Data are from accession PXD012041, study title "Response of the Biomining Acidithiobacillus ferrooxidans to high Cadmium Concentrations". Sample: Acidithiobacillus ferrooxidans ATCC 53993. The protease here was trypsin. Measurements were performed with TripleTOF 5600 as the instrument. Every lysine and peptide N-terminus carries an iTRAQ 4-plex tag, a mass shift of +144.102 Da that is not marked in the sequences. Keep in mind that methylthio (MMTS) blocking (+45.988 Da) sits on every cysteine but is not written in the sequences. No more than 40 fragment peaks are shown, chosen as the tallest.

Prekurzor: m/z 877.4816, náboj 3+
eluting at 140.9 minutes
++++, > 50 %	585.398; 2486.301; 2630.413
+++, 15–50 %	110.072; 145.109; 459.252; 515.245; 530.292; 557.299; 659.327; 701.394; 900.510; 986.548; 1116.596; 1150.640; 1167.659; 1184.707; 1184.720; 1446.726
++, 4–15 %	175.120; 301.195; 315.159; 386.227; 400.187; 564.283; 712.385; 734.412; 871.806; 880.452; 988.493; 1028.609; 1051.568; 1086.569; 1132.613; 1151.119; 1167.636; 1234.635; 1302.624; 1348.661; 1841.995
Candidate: WQAELKGETDQSLRDLLAIR - 90%
Modifications: only the fixed ones
Elemental formula: C110[13C]6H192N32[15N]2O35
Calculated monoisotopic mass: 2629.4431 Da
Backbone bonds with an ion: 7 of 19
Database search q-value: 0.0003
Source protein: Probable inorganic carbon transporter subunit DabA (dabA, B5ERS0)
Neutral mass: 2629.423 Da
Order not fixed by the main ion series: L5-D10, Q11-D15, L16-I19
Marked peaks: 175.120 = y1, 585.398 = y5, 1184.707 = y10, 1150.640 = y19++, 459.252 = b2, 530.292 = b3, 659.327 = b4, 1446.726 = b10, 1841.995 = y15-NH3, 871.806 = prec-NH3+++, 145.109 = whole tag